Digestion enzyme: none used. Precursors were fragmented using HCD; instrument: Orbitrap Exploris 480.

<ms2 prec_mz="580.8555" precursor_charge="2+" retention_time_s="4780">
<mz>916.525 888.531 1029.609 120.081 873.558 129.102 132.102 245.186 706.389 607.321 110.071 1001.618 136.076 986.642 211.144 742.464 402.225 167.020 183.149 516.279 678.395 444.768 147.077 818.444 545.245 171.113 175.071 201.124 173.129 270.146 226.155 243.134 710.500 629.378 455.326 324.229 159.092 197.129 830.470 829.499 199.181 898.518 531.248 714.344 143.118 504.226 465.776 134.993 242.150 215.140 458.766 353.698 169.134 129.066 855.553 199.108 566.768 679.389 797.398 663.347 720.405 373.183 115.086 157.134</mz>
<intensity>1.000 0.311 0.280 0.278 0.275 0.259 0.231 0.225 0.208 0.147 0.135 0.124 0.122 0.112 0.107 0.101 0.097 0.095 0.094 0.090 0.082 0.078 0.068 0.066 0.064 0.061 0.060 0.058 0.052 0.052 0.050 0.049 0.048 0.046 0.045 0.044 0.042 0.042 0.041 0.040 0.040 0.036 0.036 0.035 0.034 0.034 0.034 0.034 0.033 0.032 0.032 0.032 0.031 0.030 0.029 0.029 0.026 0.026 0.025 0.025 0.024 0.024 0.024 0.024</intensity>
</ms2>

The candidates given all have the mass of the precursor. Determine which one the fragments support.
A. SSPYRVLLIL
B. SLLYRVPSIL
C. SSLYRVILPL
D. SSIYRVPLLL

Answer: D, SSIYRVPLLL.

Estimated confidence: 99%
Explained peaks: y1 = 132.102 | immonium Y = 136.076 | a2 = 147.077 | VP-CO internal = 169.134 | SI-CO internal = 173.129 | b2 = 175.071 | PL-CO internal = 183.149 | VP internal = 197.129 | SI internal = 201.124 | PL internal = 211.144 | y2 = 245.186 | b3-H2O = 270.146 | PLL internal = 324.229 | b6²⁺ = 353.698 | b7²⁺ = 402.225 | y4 = 455.326 | b8²⁺ = 458.766 | b5 = 607.321 | a6 = 678.395 | b6 = 706.389 | y6 = 710.500 | y7 = 873.558 | a8 = 888.531 | b8-H2O = 898.518 | b8 = 916.525 | y8 = 986.642 | a9 = 1001.618 | b9 = 1029.609